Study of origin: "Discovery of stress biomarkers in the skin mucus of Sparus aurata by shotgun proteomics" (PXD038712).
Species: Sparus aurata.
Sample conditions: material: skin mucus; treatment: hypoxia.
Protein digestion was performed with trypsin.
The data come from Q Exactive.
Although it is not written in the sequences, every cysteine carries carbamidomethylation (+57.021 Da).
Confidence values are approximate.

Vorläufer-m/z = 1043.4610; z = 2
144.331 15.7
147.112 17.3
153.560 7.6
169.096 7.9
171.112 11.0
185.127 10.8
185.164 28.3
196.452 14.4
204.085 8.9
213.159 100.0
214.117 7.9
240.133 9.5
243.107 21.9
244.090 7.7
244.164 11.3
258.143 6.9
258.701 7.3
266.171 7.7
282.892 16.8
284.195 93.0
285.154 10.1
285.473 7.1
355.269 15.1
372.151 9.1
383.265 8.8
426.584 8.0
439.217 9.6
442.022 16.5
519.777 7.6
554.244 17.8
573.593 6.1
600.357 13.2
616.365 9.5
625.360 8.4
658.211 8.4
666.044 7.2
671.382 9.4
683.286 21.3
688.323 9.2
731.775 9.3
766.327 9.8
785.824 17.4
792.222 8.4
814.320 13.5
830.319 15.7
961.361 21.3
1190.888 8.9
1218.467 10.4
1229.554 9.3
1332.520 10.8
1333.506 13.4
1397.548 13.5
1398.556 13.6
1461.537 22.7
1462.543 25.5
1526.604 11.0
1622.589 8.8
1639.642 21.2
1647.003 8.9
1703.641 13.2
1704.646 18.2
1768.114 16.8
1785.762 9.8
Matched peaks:
y1 147.11
y3 439.22
y4 554.24
y5 683.29
y6 830.32
y7 961.36
y9 1218.47
y11 1461.54
y13 1703.64
b2 213.16
b3 284.20
b4 383.27
b6 625.36
y2-H2O 258.14
y11-CH4SO 1397.55
y13-CH4SO 1639.64
a2 185.16
a4 355.27
AV internal 171.11
LA internal 185.13
VN internal 214.12
NQ internal 243.11
EN internal 244.09
AVN internal 285.15
NQE internal 372.15
y11-CH4SO isotope 1398.56
y11 isotope 1462.54
y13 isotope 1704.65
Best match: VLAVNQENEQMM[+15.9949]EDYEK (confidence 0.65) / VLAVNQENEQM[+15.9949]MEDYEK (confidence 0.35)
Positional isomers that this scan does not fully resolve.
Source protein: Actinin alpha 4 (ACTN4, A0A671W9K9); Protein positions: 340-356; Protein's organism: Sparus aurata